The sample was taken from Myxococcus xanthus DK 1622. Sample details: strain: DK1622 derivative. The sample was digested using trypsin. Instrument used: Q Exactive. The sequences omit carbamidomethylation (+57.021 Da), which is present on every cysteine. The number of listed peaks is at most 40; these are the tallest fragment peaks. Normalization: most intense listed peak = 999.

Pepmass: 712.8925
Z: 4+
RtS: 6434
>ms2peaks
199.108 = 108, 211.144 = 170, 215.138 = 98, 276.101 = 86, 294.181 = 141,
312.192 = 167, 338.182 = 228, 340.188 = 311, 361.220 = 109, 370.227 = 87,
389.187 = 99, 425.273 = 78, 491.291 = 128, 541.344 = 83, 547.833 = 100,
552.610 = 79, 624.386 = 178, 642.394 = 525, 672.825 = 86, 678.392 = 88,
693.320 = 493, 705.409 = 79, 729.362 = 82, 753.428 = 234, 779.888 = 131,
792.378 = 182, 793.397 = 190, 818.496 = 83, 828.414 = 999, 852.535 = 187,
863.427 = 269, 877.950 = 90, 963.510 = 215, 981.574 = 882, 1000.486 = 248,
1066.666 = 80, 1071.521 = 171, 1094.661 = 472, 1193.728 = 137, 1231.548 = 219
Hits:
1. RLGTLTPLELVPTLLCAHAVPEEYR	almost certain, 99%
Modified residues: only the fixed ones | Precursor mass error: +3.2 ppm | Residues whose order the peaks leave open: R1-L5, A19-V20, P21-E23, Y24-R25
Peak labels: 199.108 = internal TP, 211.144 = internal PL, 215.138 = internal TL, 294.181 = internal LTP-H2O, 312.192 = internal LTP, 338.182 = y2, 340.188 = internal PLE, 361.220 = b7-H2O++, 370.227 = b7++, 425.273 = internal LTPL, 491.291 = b9++, 541.344 = b5, 547.833 = b10++, 552.610 = y14+++, 624.386 = b6-H2O, 642.394 = b6, 672.825 = y11++, 693.320 = y5, 729.362 = y12++, 779.888 = y13++, 828.414 = y14++, 852.535 = b8, 863.427 = y7, 877.950 = y15++, 981.574 = b9, 1000.486 = y8, 1066.666 = a10, 1071.521 = y9, 1094.661 = b10, 1193.728 = b11, 1231.548 = y10